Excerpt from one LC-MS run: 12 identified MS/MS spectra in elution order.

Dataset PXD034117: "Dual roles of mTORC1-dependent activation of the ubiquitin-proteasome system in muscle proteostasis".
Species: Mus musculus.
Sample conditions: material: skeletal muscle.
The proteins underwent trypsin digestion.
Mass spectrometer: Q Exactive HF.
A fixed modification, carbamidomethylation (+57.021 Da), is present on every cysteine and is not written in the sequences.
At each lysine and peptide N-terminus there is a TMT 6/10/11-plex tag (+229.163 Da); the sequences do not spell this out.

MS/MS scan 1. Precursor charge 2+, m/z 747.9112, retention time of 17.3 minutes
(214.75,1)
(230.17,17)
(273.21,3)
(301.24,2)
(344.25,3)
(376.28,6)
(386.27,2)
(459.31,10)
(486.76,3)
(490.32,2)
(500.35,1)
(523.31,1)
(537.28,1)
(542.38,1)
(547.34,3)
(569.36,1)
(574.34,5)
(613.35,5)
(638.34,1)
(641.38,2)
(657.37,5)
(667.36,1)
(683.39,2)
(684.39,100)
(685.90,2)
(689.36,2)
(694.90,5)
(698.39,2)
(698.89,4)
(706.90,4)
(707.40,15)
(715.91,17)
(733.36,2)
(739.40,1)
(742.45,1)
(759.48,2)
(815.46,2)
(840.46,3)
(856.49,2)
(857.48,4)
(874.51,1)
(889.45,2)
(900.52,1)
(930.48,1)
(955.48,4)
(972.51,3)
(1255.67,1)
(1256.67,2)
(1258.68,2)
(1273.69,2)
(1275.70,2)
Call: RRAEDDM(+15.99)K (90%)
Labelled peaks: precursor-64^2+ (715.91), whole tag (230.17), y2-64 (459.31), y1 (376.28), y3-64 (574.34), b6-17 (955.48), b5 (857.48), b5-17 (840.46), b6^2+ (486.76), b6 (972.51), b1 (386.27), y6-64 (889.45), y4-64 (689.36), precursor-17^2+ (739.40), b4 (742.45), y2 (523.31), y3 (638.34), b2 (542.38)

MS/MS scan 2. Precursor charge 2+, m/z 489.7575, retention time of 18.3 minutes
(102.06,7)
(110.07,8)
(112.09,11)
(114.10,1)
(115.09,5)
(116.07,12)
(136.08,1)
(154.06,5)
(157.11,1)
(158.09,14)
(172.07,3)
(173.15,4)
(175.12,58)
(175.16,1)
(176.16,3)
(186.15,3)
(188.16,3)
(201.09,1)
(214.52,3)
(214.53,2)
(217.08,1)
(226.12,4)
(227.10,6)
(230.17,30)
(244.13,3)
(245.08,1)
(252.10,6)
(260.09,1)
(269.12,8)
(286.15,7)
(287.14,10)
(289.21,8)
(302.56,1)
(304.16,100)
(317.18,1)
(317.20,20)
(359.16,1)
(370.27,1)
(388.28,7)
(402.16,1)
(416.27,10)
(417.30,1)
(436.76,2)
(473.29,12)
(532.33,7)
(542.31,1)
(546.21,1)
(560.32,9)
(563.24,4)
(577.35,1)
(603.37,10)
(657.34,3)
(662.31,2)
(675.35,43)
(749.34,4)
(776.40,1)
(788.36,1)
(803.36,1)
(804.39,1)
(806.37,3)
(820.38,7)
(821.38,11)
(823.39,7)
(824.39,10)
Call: SVGSDER (99%)
Labelled peaks: y2 (304.16), y1 (175.12), b5 (675.35), whole tag (230.17), b1 (317.20), y1-17 (158.09), b3 (473.29), Imm-R-17 (112.09), y2-17 (287.14), b2 (416.27), b4 (560.32), a1 (289.21), a2 (388.28), y2-18 (286.15), Imm-E (102.06), a4 (532.33), y5 (563.24), internal-VGS-18 (226.12), internal-VGS (244.13), b5-18 (657.34), y6 (662.31), y3-17 (402.16), b4-18 (542.31), y1-18 (157.11), internal-DE (245.08), internal-DE-28 (217.08), internal-GSD (260.09), y5-17 (546.21), internal-VGSD (359.16)

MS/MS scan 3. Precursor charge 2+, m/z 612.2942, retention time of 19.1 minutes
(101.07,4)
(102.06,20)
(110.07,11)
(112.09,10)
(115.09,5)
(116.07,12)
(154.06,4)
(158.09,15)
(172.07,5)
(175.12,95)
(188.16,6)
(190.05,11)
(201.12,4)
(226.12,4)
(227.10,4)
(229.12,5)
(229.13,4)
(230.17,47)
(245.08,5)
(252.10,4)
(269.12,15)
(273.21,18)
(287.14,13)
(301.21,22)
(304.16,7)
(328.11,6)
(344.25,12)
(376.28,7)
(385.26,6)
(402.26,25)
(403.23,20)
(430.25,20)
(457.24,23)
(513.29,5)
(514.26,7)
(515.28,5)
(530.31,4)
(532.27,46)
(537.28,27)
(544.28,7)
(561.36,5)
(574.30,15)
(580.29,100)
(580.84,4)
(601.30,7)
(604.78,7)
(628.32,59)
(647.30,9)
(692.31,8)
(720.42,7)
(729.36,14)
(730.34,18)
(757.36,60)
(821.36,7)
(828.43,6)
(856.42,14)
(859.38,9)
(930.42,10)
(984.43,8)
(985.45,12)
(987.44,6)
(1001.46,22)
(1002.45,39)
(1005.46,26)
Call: AEM(+15.99)DEVER (99%)
Labelled peaks: precursor-64^2+ (580.29), y1 (175.12), b5-64 (757.36), b4-64 (628.32), whole tag (230.17), y4 (532.27), a2 (402.26), b1 (301.21), b2 (430.25), y3 (403.23), Imm-E (102.06), y6-64 (730.34), a1 (273.21), y1-17 (158.09), b6-64 (856.42), y2-17 (287.14), Imm-R-17 (112.09), y7-64 (859.38), y5 (647.30), b4 (692.31), y2 (304.16), y4-18 (514.26), b5 (821.36), b3-64 (513.29)

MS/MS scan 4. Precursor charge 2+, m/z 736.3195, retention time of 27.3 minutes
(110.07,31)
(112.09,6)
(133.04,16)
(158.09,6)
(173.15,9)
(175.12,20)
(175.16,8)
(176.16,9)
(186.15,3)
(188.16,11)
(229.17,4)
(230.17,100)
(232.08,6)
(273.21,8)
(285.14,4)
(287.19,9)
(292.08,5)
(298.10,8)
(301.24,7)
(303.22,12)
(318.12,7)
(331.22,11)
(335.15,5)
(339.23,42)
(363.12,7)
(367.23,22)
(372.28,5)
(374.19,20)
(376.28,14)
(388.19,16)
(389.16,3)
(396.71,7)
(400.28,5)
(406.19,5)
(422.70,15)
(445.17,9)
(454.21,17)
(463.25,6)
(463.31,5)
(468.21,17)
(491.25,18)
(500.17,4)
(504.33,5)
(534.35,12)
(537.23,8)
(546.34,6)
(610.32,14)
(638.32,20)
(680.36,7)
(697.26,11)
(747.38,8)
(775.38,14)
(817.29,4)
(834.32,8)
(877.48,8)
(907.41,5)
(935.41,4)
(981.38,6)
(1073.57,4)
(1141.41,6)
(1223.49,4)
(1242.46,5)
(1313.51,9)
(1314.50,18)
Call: TCFHCMACR (99%)
Labelled peaks: whole tag (230.17), Imm-H (110.07), b3 (638.32), y1 (175.12), b2 (491.25), b5^2+ (468.21), b4^2+ (388.19), Imm-C(cam) (133.04), a3 (610.32), b4 (775.38), a1 (303.22), y5 (697.26), b1 (331.22), internal-CFH (445.17), a4 (747.38), y6 (834.32), y4 (537.23), internal-CMA (363.12), y2-17 (318.12), a2 (463.25), Imm-R-17 (112.09), y1-17 (158.09), y7 (981.38), y8 (1141.41), y3 (406.19), a5 (907.41), y2 (335.15), internal-HCMA (500.17), b5 (935.41), y6-17 (817.29), y3-17 (389.16)

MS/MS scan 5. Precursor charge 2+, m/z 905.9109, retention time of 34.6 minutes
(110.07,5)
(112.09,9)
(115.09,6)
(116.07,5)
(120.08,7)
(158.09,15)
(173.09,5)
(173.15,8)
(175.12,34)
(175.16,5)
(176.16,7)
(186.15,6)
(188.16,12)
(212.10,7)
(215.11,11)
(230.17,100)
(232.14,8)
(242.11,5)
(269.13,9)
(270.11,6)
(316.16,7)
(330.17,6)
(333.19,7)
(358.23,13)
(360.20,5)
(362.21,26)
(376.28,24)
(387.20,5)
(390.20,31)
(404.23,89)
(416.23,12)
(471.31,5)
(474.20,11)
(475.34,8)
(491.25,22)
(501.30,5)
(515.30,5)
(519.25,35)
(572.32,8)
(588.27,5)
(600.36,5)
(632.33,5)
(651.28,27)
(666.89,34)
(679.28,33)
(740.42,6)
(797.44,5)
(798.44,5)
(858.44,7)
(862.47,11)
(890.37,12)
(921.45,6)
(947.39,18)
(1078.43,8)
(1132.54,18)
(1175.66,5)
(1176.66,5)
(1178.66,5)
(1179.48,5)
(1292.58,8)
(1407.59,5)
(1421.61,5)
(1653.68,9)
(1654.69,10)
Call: CECPNGMTLDATGR (99%)
Labelled peaks: whole tag (230.17), y4 (404.23), b2 (519.25), y1 (175.12), b3 (679.28), b1 (390.20), a3 (651.28), a1 (362.21), a2 (491.25), y11 (1132.54), b6 (947.39), y1-17 (158.09), b5 (890.37), y2-17 (215.11), internal-PNG (269.13), Imm-R-17 (112.09), b7 (1078.43), y2 (232.14), y3-17 (316.16), y3 (333.19), internal-PN (212.10), y9 (921.45), internal-TLD (330.17), b10 (1407.59), internal-AT (173.09), y4-17 (387.20), b8 (1179.48), y6 (632.33), y13 (1421.61)

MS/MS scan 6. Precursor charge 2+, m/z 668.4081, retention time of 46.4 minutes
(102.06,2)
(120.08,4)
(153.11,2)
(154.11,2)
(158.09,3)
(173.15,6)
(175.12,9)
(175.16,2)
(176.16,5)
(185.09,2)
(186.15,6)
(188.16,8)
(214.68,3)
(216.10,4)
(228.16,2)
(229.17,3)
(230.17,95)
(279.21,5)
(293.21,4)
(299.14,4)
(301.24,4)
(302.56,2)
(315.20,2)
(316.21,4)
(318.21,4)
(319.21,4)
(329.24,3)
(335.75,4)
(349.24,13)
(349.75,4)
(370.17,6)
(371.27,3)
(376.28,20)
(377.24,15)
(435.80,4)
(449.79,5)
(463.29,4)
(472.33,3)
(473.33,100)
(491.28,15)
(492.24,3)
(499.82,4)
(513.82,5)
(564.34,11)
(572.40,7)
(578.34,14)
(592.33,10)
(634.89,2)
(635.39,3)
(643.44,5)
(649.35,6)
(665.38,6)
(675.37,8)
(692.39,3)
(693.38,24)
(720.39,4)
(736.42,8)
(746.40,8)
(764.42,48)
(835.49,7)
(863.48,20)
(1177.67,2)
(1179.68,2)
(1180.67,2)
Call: FNTTAVPK (99%)
Labelled peaks: y2 (473.33), whole tag (230.17), b5 (764.42), b4 (693.38), b6 (863.48), y1 (376.28), b2 (491.28), b1 (377.24), a1 (349.24), a3 (564.34), b3 (592.33), b5-18 (746.40), a5 (736.42), b4-18 (675.37), a6 (835.49), y3 (572.40), a4 (665.38), y4 (643.44), internal-NT (216.10), Imm-F (120.08), a2 (463.29)

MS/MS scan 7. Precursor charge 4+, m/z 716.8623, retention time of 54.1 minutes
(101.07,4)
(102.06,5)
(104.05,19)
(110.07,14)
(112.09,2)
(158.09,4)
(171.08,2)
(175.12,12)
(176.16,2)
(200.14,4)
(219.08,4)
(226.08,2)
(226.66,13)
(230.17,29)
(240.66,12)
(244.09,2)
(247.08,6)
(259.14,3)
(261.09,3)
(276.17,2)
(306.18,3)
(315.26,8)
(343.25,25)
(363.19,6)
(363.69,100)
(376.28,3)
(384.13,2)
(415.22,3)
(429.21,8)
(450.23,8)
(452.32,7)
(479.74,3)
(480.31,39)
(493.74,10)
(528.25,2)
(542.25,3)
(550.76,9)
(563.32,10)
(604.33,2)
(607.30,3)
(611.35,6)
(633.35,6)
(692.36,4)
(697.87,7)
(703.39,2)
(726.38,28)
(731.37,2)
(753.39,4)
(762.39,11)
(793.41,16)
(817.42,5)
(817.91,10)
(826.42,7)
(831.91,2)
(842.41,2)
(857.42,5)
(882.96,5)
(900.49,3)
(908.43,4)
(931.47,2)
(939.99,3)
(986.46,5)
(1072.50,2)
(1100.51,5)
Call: LHMDMENLQEEKDTEISSTR (99%)
Labelled peaks: b4^2+ (363.69), b2 (480.31), whole tag (230.17), b4 (726.38), b1 (343.25), Imm-M (104.05), y7 (793.41), Imm-H (110.07), b2^2+ (240.66), y1 (175.12), y11^2+ (762.39), b6^2+ (493.74), y5 (563.32), y12-17^2+ (817.91), b7^2+ (550.76), y4 (450.23), a1 (315.26), b5^2+ (429.21), y12^2+ (826.42), y10^2+ (697.87), a2 (452.32), internal-MD (247.08), b3 (611.35), y9^2+ (633.35), b5 (857.42), b7 (1100.51), b6 (986.46), y13^2+ (882.96), y12-18^2+ (817.42), Imm-E (102.06), internal-MD-28 (219.08), y8 (908.43), y6 (692.36), y11-18^2+ (753.39), y1-17 (158.09), Imm-Q (101.07), y2-17 (259.14), b3^2+ (306.18), b7-17^2+ (542.25), b8^2+ (607.30), y14^2+ (939.99), internal-ME (261.09), internal-EN (244.09), internal-EN-18 (226.08), internal-EEKD (731.37), y2 (276.17), internal-HMD (384.13), y14-17^2+ (931.47), internal-EKDT (703.39), Imm-R-17 (112.09)

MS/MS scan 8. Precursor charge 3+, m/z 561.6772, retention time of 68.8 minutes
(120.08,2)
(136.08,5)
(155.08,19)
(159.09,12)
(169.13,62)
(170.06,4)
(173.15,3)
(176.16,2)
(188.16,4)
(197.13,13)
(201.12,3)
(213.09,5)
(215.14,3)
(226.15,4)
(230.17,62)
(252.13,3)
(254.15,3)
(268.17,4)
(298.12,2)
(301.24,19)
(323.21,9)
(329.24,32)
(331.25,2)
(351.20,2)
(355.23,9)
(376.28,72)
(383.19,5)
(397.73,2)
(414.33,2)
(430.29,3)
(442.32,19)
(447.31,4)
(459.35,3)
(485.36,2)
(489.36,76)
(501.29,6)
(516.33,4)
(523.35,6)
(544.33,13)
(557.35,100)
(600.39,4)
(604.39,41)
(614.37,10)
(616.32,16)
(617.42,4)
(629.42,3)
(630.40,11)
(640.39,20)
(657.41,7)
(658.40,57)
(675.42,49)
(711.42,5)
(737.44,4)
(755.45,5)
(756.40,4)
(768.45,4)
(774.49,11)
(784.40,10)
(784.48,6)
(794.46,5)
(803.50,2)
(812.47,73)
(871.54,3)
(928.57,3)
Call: VLDTPGPVADLK (99%)
Labelled peaks: b3 (557.35), y2 (489.36), b6 (812.47), y1 (376.28), whole tag (230.17), internal-PV-28 (169.13), b4 (658.40), y4 (675.42), y3 (604.39), b1 (329.24), b4-18 (640.39), internal-PG (155.08), b2 (442.32), a1 (301.24), internal-PV (197.13), a4 (630.40), y5 (774.49), y4-18 (657.41), a6 (784.48), b5 (755.45), b6-18 (794.46), internal-PVAD (383.19), internal-PVA (268.17), b5-18 (737.44), y7 (928.57), internal-PGP (252.13), y6 (871.54), internal-GPV (254.15), internal-PGPV (351.20), a2 (414.33)

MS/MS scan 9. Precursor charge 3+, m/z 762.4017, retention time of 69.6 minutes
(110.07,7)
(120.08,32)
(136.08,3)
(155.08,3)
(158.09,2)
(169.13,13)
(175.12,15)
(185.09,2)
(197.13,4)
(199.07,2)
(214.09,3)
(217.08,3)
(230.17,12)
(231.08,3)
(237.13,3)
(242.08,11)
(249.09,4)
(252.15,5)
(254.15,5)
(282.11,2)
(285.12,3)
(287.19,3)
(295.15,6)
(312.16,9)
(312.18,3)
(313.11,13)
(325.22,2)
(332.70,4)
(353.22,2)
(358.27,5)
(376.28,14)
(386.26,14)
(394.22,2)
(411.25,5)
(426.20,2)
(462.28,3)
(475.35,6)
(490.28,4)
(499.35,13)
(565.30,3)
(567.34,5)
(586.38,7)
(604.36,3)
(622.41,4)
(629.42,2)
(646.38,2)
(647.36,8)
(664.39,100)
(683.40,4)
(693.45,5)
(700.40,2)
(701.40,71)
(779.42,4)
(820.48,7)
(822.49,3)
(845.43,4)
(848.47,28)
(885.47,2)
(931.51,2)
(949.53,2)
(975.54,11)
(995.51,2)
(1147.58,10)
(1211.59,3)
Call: GVLSDFM(+15.99)TDVPVDPGVVHR (99%)
Labelled peaks: y6 (664.39), b5 (701.40), Imm-F (120.08), b6 (848.47), y1 (175.12), b2 (386.26), b3 (499.35), internal-VP-28 (169.13), whole tag (230.17), y9 (975.54), b9-64 (1147.58), internal-DVP (312.16), y6-17 (647.36), b4 (586.38), Imm-H (110.07), a6 (820.48), y2-17 (295.15), a2 (358.27), internal-PGV (254.15), y5 (567.34), y3 (411.25), internal-VP (197.13), internal-PGVVH (490.28), internal-M(+15.99)T (249.09), b5-18 (683.40), y6^2+ (332.70), y7 (779.42), internal-M(+15.99)T-18 (231.08), internal-PG (155.08), y2 (312.18), b1 (287.19), internal-PVDPGV (565.30), b9 (1211.59), internal-TD (217.08), internal-VH (237.13), b7-64 (931.51), y3-17 (394.22), b7 (995.51), internal-TD-18 (199.07), internal-PGVV (353.22), y1-17 (158.09)

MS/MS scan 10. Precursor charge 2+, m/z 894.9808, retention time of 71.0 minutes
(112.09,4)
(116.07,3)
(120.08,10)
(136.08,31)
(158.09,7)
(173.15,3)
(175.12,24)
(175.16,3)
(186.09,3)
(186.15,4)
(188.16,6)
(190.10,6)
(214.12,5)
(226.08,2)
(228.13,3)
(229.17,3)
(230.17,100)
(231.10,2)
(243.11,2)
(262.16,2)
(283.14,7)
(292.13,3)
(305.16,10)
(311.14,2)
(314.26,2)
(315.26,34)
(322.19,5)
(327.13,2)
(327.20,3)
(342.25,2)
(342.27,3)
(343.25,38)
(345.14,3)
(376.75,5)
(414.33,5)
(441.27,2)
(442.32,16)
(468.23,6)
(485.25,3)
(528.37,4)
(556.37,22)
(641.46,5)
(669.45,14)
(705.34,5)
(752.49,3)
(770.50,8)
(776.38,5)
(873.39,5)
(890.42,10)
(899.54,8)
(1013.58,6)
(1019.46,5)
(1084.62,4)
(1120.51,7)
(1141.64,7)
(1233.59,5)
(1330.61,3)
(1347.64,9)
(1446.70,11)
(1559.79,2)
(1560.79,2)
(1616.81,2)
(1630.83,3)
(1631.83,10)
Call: IVNLTENAGYYFR (99%)
Labelled peaks: whole tag (230.17), b1 (343.25), a1 (315.26), Imm-Y (136.08), y1 (175.12), b3 (556.37), b2 (442.32), b4 (669.45), y12 (1446.70), y7 (890.42), y2-17 (305.16), Imm-F (120.08), y11 (1347.64), b6 (899.54), b5 (770.50), b9 (1141.64), y9 (1120.51), internal-YF-28 (283.14), y1-17 (158.09), y3-17 (468.23), b7 (1013.58), a4 (641.46), internal-VN (214.12), y6 (776.38), y8 (1019.46), y2 (322.19), y5 (705.34), y7-17 (873.39), y10 (1233.59), a2 (414.33), a3 (528.37), Imm-R-17 (112.09), b8 (1084.62), b5-18 (752.49), y11-17 (1330.61), internal-VNL (327.20), internal-NA (186.09), y3 (485.25), internal-TEN (345.14), internal-AGY (292.13), internal-NL (228.13), internal-NAG (243.11), internal-YF (311.14), internal-TE (231.10), internal-YY (327.13)

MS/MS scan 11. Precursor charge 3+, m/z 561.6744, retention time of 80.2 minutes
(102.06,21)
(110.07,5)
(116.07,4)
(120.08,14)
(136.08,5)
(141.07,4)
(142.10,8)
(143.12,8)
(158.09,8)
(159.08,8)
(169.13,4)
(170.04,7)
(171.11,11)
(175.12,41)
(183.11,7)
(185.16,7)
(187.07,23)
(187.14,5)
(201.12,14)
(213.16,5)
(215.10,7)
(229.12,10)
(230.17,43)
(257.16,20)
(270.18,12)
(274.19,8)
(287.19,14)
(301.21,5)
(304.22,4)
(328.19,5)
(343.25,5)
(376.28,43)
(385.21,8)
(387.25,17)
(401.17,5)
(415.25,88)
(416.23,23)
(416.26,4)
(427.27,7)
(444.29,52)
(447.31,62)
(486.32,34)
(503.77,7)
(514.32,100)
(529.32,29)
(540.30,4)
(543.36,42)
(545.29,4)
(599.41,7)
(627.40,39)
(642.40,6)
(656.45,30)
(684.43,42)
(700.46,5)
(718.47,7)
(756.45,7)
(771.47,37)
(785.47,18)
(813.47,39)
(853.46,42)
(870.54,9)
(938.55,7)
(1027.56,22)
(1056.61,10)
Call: GQVLGEVDLVGIVR (99%)
Labelled peaks: b3 (514.32), b2 (415.25), y4 (444.29), whole tag (230.17), y5 (543.36), b5 (684.43), y1 (175.12), b6 (813.47), b4 (627.40), y7 (771.47), a3 (486.32), y6 (656.45), internal-GE (187.07), b8 (1027.56), Imm-E (102.06), y2-17 (257.16), a6 (785.47), a2 (387.25), b1 (287.19), internal-EV-28 (201.12), internal-VLG (270.18), internal-LG (171.11), internal-EV (229.12), y10 (1056.61), y8 (870.54), internal-DLVG (385.21), internal-GE-28 (159.08), y1-17 (158.09), internal-LG-28 (143.12), y2 (274.19), internal-VD (215.10), a4 (599.41), y4-17 (427.27), internal-VL-28 (185.16), internal-VDL (328.19), internal-GEVD (401.17), internal-VL (213.16)

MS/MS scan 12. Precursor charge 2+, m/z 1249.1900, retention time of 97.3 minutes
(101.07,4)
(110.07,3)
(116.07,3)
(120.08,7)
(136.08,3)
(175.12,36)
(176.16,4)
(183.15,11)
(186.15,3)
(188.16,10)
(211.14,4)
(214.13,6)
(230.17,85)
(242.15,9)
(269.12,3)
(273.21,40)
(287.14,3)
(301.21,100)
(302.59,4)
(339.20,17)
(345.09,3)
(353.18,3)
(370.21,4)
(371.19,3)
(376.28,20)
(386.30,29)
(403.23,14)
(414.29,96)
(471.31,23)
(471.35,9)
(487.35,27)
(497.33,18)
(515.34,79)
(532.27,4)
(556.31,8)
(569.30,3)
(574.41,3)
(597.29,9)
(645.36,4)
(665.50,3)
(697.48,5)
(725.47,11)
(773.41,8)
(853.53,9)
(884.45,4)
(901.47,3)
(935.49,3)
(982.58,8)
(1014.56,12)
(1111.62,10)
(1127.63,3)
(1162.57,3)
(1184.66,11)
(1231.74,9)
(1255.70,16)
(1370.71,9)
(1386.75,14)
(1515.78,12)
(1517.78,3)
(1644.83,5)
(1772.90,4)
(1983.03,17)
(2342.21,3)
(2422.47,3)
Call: ALTPLQEEMAGLLQQIEVER (99%)
Labelled peaks: b1 (301.21), b2 (414.29), whole tag (230.17), b3 (515.34), a1 (273.21), y1 (175.12), a2 (386.30), a3 (487.35), b3-18 (497.33), y17 (1983.03), internal-PLQ (339.20), y11 (1255.70), y3 (403.23), y12 (1386.75), y13 (1515.78), y8 (1014.56), y10 (1184.66), internal-PL-28 (183.15), b5 (725.47), b8 (1111.62), b6 (853.53), internal-PLQEE (597.29), internal-LQ (242.15), b11 (1370.71), y6 (773.41), b7 (982.58), y14 (1644.83), a5 (697.48), Imm-Q (101.07), y4 (532.27), internal-PL (211.14), y5 (645.36), internal-LQQ (370.21), y15 (1772.90), y7-17 (884.45), y2-17 (287.14), internal-LQE-18 (353.18), y7 (901.47), internal-LQE (371.19)